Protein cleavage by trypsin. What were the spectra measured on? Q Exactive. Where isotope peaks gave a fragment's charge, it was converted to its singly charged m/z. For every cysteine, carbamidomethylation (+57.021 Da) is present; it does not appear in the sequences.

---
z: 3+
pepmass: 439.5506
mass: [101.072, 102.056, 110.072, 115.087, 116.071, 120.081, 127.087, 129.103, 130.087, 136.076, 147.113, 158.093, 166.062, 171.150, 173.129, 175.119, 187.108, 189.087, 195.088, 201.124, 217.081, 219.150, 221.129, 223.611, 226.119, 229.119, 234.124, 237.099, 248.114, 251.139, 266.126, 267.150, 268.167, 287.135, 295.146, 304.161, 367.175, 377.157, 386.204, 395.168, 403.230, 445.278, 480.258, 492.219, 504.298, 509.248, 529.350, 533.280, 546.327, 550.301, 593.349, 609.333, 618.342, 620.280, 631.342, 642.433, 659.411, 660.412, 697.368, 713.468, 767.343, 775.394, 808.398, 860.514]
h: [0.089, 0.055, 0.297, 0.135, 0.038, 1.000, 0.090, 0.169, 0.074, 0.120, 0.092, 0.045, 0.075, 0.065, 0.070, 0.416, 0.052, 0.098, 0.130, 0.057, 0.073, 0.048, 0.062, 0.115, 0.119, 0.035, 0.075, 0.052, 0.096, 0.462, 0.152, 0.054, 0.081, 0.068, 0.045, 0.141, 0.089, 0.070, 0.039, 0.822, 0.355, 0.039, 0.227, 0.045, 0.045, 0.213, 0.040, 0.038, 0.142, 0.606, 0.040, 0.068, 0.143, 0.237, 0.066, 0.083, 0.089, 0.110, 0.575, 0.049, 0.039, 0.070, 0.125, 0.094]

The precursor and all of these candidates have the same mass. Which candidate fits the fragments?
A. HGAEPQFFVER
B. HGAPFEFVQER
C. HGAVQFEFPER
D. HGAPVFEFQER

Answer: A

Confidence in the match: firm
Fragment annotation: 175.119 -> y1 +R, 304.161 -> y2 +E, 403.230 -> y3 +V, 550.301 -> y4 +F, 697.368 -> y5 +F, 195.088 -> b2 +HG, 266.126 -> b3 +A, 395.168 -> b4 +E, 492.219 -> b5 +P, 620.280 -> b6 +Q, 767.343 -> b7 +F, 158.093 -> y1-NH3, 287.135 -> y2-NH3, 386.204 -> y3-NH3, 533.280 -> y4-NH3, 808.398 -> y6-NH3, 248.114 -> b3-H2O, 377.157 -> b4-H2O, 367.175 -> a4, 201.124 -> VE-CO internal, 226.119 -> PQ internal, 229.119 -> VE internal, 267.150 -> FF-CO internal, 295.146 -> FF internal, 101.072 -> immonium Q, 102.056 -> immonium E, 110.072 -> immonium H, 120.081 -> immonium F